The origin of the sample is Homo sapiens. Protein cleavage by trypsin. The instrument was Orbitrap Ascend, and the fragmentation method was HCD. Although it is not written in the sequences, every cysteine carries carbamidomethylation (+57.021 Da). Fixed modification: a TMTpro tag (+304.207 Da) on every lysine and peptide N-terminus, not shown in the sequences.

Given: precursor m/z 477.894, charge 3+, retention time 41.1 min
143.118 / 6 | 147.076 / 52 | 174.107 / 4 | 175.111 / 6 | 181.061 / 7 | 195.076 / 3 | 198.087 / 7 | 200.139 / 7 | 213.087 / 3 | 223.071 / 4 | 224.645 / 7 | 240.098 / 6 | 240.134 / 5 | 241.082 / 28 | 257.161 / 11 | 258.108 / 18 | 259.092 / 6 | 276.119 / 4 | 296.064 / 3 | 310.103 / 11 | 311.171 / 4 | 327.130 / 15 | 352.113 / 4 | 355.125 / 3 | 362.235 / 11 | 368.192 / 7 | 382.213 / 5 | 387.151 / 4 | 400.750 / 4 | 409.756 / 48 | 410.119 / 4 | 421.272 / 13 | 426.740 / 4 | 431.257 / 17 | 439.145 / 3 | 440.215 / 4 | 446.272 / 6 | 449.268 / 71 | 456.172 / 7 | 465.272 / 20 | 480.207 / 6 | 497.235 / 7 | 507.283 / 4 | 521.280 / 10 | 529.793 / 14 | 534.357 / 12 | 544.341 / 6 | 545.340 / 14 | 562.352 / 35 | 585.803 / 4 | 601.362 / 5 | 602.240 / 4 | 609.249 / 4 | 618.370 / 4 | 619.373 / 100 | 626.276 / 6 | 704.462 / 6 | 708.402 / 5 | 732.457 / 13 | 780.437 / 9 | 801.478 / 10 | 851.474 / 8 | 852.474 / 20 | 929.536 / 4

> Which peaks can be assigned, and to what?
y1 147.076 | y2 276.119 | b1 362.235 | b2 449.268 | b3 562.352 | b4 619.373 | b5 732.457 | y2-H2O 258.108 | y2-NH3 259.092 | y3-H2O 387.151 | y5-H3PO4 602.240 | b2-H2O 431.257 | b3-H2O 544.341 | b4-H2O 601.362 | b6-H3PO4 801.478 | b7-H3PO4 929.536 | a2 421.272 | a3 534.357 | a5 704.462 | int. S(ph)Q 296.064

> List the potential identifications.
GSLGIS(ph)QEEQ
Posterior probability: 99%

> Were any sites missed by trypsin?
None present.